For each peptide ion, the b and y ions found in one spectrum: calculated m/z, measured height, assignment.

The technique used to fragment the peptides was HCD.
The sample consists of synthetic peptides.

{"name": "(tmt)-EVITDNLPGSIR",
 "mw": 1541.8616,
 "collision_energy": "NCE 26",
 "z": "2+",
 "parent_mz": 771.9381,
 "ions": [[175.12, 0.26, "y1"], [288.20, 0.03, "y2"], [359.21, 0.43, "b1"], [375.24, 0.01, "y3"], [432.26, 0.02, "y4"], [458.28, 0.37, "b2"], [529.31, 0.23, "y5"], [571.37, 0.29, "b3"], [642.39, 0.06, "y6"], [672.41, 0.08, "b4"], [756.44, 1.00, "y7"], [787.44, 0.89, "b5"], [871.46, 0.09, "y8"], [901.48, 0.21, "b6"], [972.51, 0.25, "y9"], [1014.57, 0.39, "b7"], [1085.59, 0.24, "y10"], [1168.64, 0.02, "b9"], [1184.66, 0.22, "y11"], [1255.67, 0.05, "b10"], [1368.76, 0.06, "b11"]]}

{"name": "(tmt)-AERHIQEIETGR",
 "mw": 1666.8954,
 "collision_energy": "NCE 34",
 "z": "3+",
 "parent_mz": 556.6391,
 "ions": [[175.12, 0.29, "y1"], [293.68, 0.29, "b3^2+"], [333.19, 0.71, "y3"], [362.21, 0.14, "b4^2+"], [430.25, 0.14, "b2"], [482.78, 0.14, "b6^2+"], [541.78, 0.29, "y9^2+"], [547.30, 0.86, "b7^2+"], [575.31, 0.43, "y5"], [603.84, 0.43, "b8^2+"], [619.83, 0.14, "y10^2+"], [668.36, 1.00, "b9^2+"], [704.36, 0.29, "y6"], [718.89, 0.14, "b10^2+"], [747.40, 0.29, "b11^2+"], [832.42, 0.29, "y7"]]}

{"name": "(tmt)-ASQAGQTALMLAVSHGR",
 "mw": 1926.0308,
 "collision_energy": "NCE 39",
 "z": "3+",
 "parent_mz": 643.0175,
 "ions": [[175.12, 0.14, "y1"], [228.62, 0.02, "y4^2+"], [232.14, 0.11, "y2"], [278.15, 0.05, "y5^2+"], [301.21, 0.06, "b1"], [313.67, 0.06, "y6^2+"], [369.20, 0.14, "y3"], [370.21, 0.09, "y7^2+"], [388.24, 0.08, "b2"], [435.73, 0.05, "y8^2+"], [456.23, 0.45, "y4"], [492.28, 0.03, "y9^2+"], [516.30, 0.52, "b3"], [527.79, 0.02, "y10^2+"], [555.30, 0.52, "y5"], [587.34, 0.64, "b4"], [626.34, 1.00, "y6"], [644.36, 0.55, "b5"], [739.42, 0.80, "y7"], [772.42, 0.34, "b6"], [870.46, 0.73, "y8"], [873.46, 0.17, "b7"], [944.50, 0.41, "b8"], [983.55, 0.41, "y9"], [1054.58, 0.20, "y10"], [1057.58, 0.19, "b9"], [1155.63, 0.11, "y11"], [1188.62, 0.06, "b10"]]}

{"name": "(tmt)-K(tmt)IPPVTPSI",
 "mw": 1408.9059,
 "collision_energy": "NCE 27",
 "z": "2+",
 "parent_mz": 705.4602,
 "ions": [[219.13, 0.06, "y2"], [316.19, 0.84, "y3"], [417.23, 0.20, "y4"], [497.35, 0.26, "b5^2+"], [547.87, 1.00, "b6^2+"], [587.43, 0.09, "b1"], [596.40, 0.02, "b7^2+"], [613.36, 0.02, "y6"], [639.91, 0.27, "b8^2+"], [700.51, 0.42, "b2"], [710.41, 0.30, "y7"], [797.56, 0.01, "b3"], [823.49, 0.02, "y8"], [993.69, 0.14, "b5"], [1094.73, 0.46, "b6"]]}

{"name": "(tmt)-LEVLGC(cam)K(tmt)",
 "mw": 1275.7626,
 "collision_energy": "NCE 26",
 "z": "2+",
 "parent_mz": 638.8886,
 "ions": [[343.25, 1.00, "b1"], [472.30, 1.00, "b2"], [571.37, 1.00, "b3"], [593.33, 1.00, "y3"]]}

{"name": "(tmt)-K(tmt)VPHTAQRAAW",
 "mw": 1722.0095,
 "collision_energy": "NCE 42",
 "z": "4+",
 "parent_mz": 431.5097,
 "ions": [[205.10, 0.06, "y1"], [276.13, 0.01, "y2"], [294.22, 0.52, "b1^2+"], [307.54, 0.04, "b4^3+"], [341.22, 0.03, "b5^3+"], [343.75, 1.00, "b2^2+"], [392.28, 0.06, "b3^2+"], [459.62, 0.02, "b8^3+"], [460.81, 0.08, "b4^2+"], [503.27, 0.03, "y4"], [511.33, 0.02, "b5^2+"], [546.85, 0.01, "b6^2+"], [587.43, 0.06, "b1"], [610.88, 0.02, "b7^2+"], [631.33, 0.08, "y5"], [686.50, 0.03, "b2"], [702.37, 0.13, "y6"], [803.42, 0.07, "y7"]]}

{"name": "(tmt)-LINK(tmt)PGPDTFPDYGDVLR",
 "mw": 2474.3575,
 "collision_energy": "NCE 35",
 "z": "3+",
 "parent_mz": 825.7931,
 "ions": [[175.12, 0.40, "y1"], [288.20, 0.06, "y2"], [343.25, 0.42, "b1"], [387.27, 0.60, "y3"], [456.34, 0.23, "b2"], [464.32, 0.45, "b4^2+"], [467.74, 0.02, "y8^2+"], [502.30, 0.03, "y4"], [512.85, 0.02, "b5^2+"], [541.36, 0.17, "b6^2+"], [559.32, 0.06, "y5"], [570.38, 0.20, "b3"], [589.89, 0.01, "b7^2+"], [647.40, 0.70, "b8^2+"], [697.92, 0.22, "b9^2+"], [722.38, 1.00, "y6"], [771.46, 0.25, "b10^2+"], [774.87, 0.02, "y14^2+"], [837.41, 0.07, "y7"], [877.50, 0.27, "b12^2+"], [927.64, 0.13, "b4"], [934.46, 0.38, "y8"], [953.50, 0.05, "y15^2+"], [959.03, 0.02, "b13^2+"], [987.54, 0.02, "b14^2+"], [1010.52, 0.06, "y16^2+"], [1045.05, 0.19, "b15^2+"], [1067.06, 0.08, "y17^2+"], [1081.53, 0.09, "y9"], [1094.59, 0.03, "b16^2+"], [1151.13, 0.05, "b17^2+"], [1182.58, 0.38, "y10"], [1293.79, 0.02, "b8"], [1297.61, 0.04, "y11"], [1394.66, 0.07, "y12"], [1451.68, 0.08, "y13"], [1541.91, 0.02, "b10"], [1548.73, 0.38, "y14"]]}

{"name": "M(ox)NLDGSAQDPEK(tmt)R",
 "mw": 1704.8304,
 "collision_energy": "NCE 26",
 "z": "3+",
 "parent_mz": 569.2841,
 "ions": [[175.12, 0.01, "y1"], [262.09, 0.30, "b2"], [266.69, 0.03, "y2^2+"], [375.17, 0.19, "b3"], [379.74, 0.44, "y4^2+"], [437.25, 0.04, "y5^2+"], [490.20, 0.05, "b4"], [501.28, 0.05, "y6^2+"], [536.80, 0.11, "y7^2+"], [580.32, 0.09, "y8^2+"], [608.83, 0.54, "y9^2+"], [666.34, 1.00, "y10^2+"], [722.88, 0.47, "y11^2+"], [758.47, 0.02, "y4"], [779.90, 0.14, "y12^2+"], [948.37, 0.03, "b9"]]}

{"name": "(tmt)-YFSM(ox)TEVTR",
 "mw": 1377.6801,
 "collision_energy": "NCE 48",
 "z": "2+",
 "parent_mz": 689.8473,
 "ions": [[175.12, 1.00, "y1"], [276.17, 0.17, "y2"], [375.24, 0.30, "y3"], [393.23, 0.64, "b1"], [420.20, 0.01, "y7^2+"], [504.28, 0.40, "y4"], [540.30, 0.26, "b2"], [605.33, 0.09, "y5"], [627.33, 0.24, "b3"], [774.37, 0.02, "b4"]]}

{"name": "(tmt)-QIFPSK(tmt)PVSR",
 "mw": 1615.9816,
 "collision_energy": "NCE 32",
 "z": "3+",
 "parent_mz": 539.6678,
 "ions": [[120.08, 0.15, "immonium F"], [175.12, 0.58, "y1"], [358.23, 0.32, "b1"], [458.27, 0.20, "y4"], [471.31, 0.41, "b2"], [500.31, 0.41, "y7^2+"], [573.85, 0.43, "y8^2+"], [580.37, 1.00, "b6^2+"], [618.38, 0.32, "b3"], [628.89, 0.05, "b7^2+"], [630.39, 0.51, "y9^2+"], [678.43, 0.29, "b8^2+"], [715.43, 0.04, "b4"], [721.94, 0.72, "b9^2+"], [802.47, 0.06, "b5"], [999.61, 0.32, "y7"], [1146.68, 0.10, "y8"]]}

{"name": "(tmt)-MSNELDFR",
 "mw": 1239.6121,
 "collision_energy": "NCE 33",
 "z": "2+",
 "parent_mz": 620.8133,
 "ions": [[175.12, 0.07, "y1"], [322.19, 1.00, "y2"], [361.21, 0.05, "b1"], [448.24, 0.02, "b2"], [550.30, 0.02, "y4"], [562.29, 0.02, "b3"], [691.33, 0.08, "b4"], [804.41, 0.03, "b5"], [880.42, 0.02, "y7"], [919.44, 0.39, "b6"], [1066.51, 0.01, "b7"]]}

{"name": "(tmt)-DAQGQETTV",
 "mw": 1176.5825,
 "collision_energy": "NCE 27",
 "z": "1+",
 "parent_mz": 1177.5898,
 "ions": [[345.20, 0.31, "b1"], [416.23, 0.23, "b2"], [544.29, 0.64, "b3"], [601.31, 0.23, "b4"], [729.37, 0.55, "b5"], [762.36, 0.07, "y7"], [833.40, 0.09, "y8"], [858.42, 1.00, "b6"], [959.46, 0.73, "b7"], [1060.51, 0.59, "b8"]]}

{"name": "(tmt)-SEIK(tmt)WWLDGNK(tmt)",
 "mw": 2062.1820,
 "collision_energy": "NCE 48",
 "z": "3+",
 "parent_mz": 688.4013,
 "ions": [[317.20, 0.34, "b1"], [376.28, 0.27, "y1"], [446.24, 1.00, "b2"], [458.80, 0.21, "b4^2+"], [490.32, 0.07, "y2"], [547.34, 0.52, "y3"], [551.84, 0.09, "b5^2+"], [559.33, 0.33, "b3"], [644.88, 0.03, "b6^2+"], [662.37, 0.16, "y4"], [758.93, 0.02, "b8^2+"], [775.45, 0.10, "y5"], [916.59, 0.06, "b4"], [961.53, 0.05, "y6"], [1147.61, 0.03, "y7"]]}